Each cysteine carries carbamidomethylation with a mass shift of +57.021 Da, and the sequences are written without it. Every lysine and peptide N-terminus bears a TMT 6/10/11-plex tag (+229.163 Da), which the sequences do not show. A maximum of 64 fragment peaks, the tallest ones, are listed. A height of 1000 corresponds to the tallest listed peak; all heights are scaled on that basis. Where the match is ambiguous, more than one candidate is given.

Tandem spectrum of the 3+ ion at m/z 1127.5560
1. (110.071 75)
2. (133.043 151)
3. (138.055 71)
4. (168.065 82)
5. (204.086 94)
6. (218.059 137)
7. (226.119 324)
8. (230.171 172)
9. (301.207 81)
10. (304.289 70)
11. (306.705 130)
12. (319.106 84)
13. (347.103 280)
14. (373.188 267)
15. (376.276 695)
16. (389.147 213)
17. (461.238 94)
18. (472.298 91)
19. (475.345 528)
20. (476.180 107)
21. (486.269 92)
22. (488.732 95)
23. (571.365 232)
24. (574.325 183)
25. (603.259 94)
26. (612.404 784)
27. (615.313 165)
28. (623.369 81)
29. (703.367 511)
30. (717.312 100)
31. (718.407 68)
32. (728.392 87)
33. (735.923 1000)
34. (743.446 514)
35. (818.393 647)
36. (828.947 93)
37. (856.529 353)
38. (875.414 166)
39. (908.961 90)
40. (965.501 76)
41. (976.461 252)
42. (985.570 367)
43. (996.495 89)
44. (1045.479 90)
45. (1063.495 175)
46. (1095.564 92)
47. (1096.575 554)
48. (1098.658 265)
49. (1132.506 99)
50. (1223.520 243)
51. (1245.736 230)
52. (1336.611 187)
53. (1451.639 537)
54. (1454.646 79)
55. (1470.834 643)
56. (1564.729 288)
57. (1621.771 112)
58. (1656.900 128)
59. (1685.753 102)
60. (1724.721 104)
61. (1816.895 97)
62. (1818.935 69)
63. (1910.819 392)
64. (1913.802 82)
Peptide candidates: {"ACIEN(deam)GTSCIDICGEPQFLELMHVK": "99%"}
PTMs: deamidation on N5
Theoretical neutral mass: 3379.6326 Da
Matched intensity: 82%
Organism: Rattus norvegicus
Fragment assignments:
1. (110.071 75) immonium H
2. (133.043 151) immonium C(cam)
3. (138.055 71) unknown
4. (168.065 82) unknown
5. (204.086 94) unknown
6. (218.059 137) int CG
7. (226.119 324) int PQ
8. (230.171 172) tag ion
9. (301.207 81) b1
10. (304.289 70) unknown
11. (306.705 130) y3^2+
12. (319.106 84) unknown
13. (347.103 280) int CGE
14. (373.188 267) int PQF
15. (376.276 695) y1
16. (389.147 213) int CID
17. (461.238 94) b2
18. (472.298 91) unknown
19. (475.345 528) y2
20. (476.180 107) int SCID
21. (486.269 92) int PQFL
22. (488.732 95) unknown
23. (571.365 232) unknown
24. (574.325 183) b3
25. (603.259 94) unknown
26. (612.404 784) y3
27. (615.313 165) int PQFLE
28. (623.369 81) y8^2+
29. (703.367 511) b4
30. (717.312 100) unknown
31. (718.407 68) unknown
32. (728.392 87) unknown
33. (735.923 1000) y10^2+
34. (743.446 514) y4
35. (818.393 647) b5
36. (828.947 93) y12^2+
37. (856.529 353) y5
38. (875.414 166) b6
39. (908.961 90) y13^2+
40. (965.501 76) y14^2+
41. (976.461 252) b7
42. (985.570 367) y6
43. (996.495 89) unknown
44. (1045.479 90) b8-H2O
45. (1063.495 175) b8
46. (1095.564 92) unknown
47. (1096.575 554) unknown
48. (1098.658 265) y7
49. (1132.506 99) unknown
50. (1223.520 243) b9
51. (1245.736 230) y8
52. (1336.611 187) b10
53. (1451.639 537) b11
54. (1454.646 79) unknown
55. (1470.834 643) y10
56. (1564.729 288) b12
57. (1621.771 112) unknown
58. (1656.900 128) y12
59. (1685.753 102) unknown
60. (1724.721 104) unknown
61. (1816.895 97) unknown
62. (1818.935 69) unknown
63. (1910.819 392) b15
64. (1913.802 82) unknown

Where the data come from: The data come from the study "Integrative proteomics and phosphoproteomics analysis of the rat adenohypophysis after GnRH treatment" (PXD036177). Taxonomy: Rattus norvegicus. The protease used was trypsin. Acquisition: HCD on Q Exactive HF.